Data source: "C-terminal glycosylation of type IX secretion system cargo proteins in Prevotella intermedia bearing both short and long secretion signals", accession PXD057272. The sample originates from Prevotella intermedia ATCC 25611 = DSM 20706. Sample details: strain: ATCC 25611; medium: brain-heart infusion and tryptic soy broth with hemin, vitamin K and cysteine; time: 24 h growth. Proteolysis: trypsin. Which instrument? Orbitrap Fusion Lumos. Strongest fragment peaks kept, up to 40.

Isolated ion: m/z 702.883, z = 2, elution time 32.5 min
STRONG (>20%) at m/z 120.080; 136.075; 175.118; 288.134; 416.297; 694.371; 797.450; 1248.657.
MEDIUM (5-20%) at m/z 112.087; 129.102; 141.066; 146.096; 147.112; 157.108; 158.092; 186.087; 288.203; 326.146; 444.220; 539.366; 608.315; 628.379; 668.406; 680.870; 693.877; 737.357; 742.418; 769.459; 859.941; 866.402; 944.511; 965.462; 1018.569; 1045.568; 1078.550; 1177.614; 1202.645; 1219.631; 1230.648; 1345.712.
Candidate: RAVLVEEFTGQR
P(correct): 0.99
Intensity explained: 67% | Bonds covered: 10 of 11
Ions assigned: 175.118 = y1 | 608.315 = y5 | 737.357 = y6 | 866.402 = y7 | 965.462 = y8 | 1078.550 = y9 | 1177.614 = y10 | 1248.657 = y11 | 539.366 = b5 | 668.406 = b6 | 797.450 = b7 | 944.511 = b8 | 1045.568 = b9 | 1230.648 = b11 | 157.108 = y1-18 | 158.092 = y1-17 | 444.220 = y4-17 | 769.459 = a7 | 1202.645 = a11 | 693.877 = prec-18^2 | 694.371 = prec-17^2 | 186.087 = int. GQ | 112.087 = imm. R-17 | 120.080 = imm. F